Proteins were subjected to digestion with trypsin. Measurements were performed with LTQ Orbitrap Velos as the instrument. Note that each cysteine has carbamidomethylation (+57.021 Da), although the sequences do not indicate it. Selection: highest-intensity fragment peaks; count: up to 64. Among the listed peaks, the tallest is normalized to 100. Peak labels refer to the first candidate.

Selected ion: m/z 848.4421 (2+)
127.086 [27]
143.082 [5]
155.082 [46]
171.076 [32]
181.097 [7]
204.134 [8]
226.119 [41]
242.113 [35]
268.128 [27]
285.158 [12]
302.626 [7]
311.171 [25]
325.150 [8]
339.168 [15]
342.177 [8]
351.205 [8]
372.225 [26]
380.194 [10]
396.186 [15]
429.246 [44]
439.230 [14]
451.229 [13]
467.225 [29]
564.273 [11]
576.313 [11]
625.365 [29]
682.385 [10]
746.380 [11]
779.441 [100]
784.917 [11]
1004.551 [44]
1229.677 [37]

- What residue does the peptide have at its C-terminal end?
  The residue is lysine (K).

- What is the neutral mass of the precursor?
  A neutral mass of 1694.870 Da follows from (m/z − 1.00728) × 2.

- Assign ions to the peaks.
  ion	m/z
y2 +GK	204.134
y4 +PA	372.225
y5 +G	429.246
y7 +PV	625.365
y8 +G	682.385
y9 +P	779.441
y12 +PGA	1004.551
y15 +PGA	1229.677
b3 +SGP	242.113
b4 +P	339.168
b5 +G	396.186
b6 +A	467.225
b7 +P	564.273
a4	311.171
a6	439.230
int. GP-CO	127.086
int. GP	155.082
int. PGA	226.119
int. PGPV	351.205
int. PGAPG	380.194
int. PGAPGA	451.229

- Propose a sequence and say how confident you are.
  SGPPGAPGAPGAPGPVGPAGK (confidence 0.99)

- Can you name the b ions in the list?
  b3, b4, b5, b6 and b7.